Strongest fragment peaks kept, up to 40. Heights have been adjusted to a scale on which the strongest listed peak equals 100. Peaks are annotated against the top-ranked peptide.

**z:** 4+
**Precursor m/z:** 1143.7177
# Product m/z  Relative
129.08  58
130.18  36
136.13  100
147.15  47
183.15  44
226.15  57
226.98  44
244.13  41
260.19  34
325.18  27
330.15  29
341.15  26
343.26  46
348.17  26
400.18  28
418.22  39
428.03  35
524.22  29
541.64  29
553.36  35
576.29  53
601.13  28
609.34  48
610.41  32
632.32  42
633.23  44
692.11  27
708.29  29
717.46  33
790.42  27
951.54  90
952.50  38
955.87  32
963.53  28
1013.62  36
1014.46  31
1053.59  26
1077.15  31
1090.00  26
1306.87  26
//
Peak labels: none
Best match: no peptide assigned

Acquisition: Sample: Mus musculus. MS/MS acquired on Orbitrap Fusion Lumos. Fragments were measured at unit resolution, so match them within 0.5 m/z.